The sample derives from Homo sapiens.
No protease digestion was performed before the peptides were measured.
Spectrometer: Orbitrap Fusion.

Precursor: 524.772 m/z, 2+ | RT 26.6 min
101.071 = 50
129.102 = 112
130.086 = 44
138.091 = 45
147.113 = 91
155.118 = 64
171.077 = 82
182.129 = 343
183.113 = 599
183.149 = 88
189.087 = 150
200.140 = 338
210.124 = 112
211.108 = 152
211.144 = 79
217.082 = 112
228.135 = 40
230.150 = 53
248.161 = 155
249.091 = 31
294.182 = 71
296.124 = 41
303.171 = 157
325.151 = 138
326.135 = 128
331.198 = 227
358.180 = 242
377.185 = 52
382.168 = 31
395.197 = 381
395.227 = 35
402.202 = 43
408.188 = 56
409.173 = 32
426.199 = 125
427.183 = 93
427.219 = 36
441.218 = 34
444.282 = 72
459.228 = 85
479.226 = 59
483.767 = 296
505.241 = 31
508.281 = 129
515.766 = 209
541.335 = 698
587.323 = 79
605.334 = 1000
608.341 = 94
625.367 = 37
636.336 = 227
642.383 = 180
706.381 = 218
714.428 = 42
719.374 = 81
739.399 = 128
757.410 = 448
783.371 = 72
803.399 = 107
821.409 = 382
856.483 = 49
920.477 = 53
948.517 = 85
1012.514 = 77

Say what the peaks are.
y1 147.113
y2 248.161
y3 395.197
y4 508.281
y5 605.334
y5++ 303.171
y6 706.381
y7 821.409
y8 920.477
b2 228.135
y1-H2O 129.102
y1-NH3 130.086
y2-H2O 230.150
y3-CH4SO 331.198
y3-H2O 377.185
y4-CH4SO 444.282
y5-CH4SO 541.335
y5-H2O 587.323
y6-CH4SO 642.383
y7-CH4SO 757.410
y7-H2O 803.399
y7-H2O++ 402.202
y8-CH4SO 856.483
b2-H2O 210.124
b2-NH3 211.108
b3-H2O 325.151
b3-NH3 326.135
b4-H2O 426.199
b4-NH3 427.183
b6-H2O 636.336
b7-H2O 783.371
a1 101.071
a2 200.140
prec-H2O++ 515.766
int PI-CO 183.149
int DT-CO 189.087
int PI 211.144
int DT 217.082
int M[Oxidation]T 249.091
int PIM[Oxidation] 358.180
int DTPI 427.219
int TPIM[Oxidation] 459.228

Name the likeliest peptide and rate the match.
QVDTPIM[Oxidation]TK
ID confidence: 99%

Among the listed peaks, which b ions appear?
b2.

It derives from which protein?
Ewing's tumor-associated antigen 1 (ETAA1, Q9NY74), residues 346 to 354.

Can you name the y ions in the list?
y1, y2, y3, y4, y5, y6, y7 and y8.

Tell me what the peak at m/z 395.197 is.
The peak at m/z 395.197 is assigned to y3, which represents the last 3 residues (MTK), charge 1+.